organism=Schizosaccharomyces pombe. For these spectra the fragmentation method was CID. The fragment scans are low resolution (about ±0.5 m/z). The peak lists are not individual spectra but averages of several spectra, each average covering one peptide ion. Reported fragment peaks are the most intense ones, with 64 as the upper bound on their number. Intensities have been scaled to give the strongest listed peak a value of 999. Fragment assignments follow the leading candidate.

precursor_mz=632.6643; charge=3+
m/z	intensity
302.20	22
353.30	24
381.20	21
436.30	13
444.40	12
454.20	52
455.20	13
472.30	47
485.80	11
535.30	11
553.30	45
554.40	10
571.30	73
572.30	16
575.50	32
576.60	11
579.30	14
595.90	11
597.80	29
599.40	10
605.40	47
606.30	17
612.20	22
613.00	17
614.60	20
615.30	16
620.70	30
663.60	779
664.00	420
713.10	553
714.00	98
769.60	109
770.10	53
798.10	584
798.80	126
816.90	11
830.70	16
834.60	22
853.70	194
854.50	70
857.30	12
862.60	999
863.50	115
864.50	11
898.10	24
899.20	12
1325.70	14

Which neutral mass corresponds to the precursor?
Multiplying (m/z − 1.00728) by 3 gives a neutral mass of 1894.971 Da.

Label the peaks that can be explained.
1325.70 y11
663.60 y11 2+
713.10 y12 2+ +V
769.60 y13 2+ +L
798.10 y14 2+ +G
862.60 y15 2+ +E
575.50 y15 3+
898.10 y16 2+ +A
302.20 b3 +TAE
472.30 b5 +GL
571.30 b6 +V
853.70 y15-H2O 2+
454.20 b5-H2O
553.30 b6-H2O
455.20 b5-H2O 13C
554.40 b6-H2O 13C
572.30 b6 13C

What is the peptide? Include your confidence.
TAEGLVPEEIHEIM(ox)ALK [0.98]

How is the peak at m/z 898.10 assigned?
m/z 898.10 is y16 2+: the last 16 residues (AEGLVPEEIHEIMALK), charge 2+.

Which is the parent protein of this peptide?
NADP-specific glutamate dehydrogenase (gdh1, P78804), residues 260 to 276.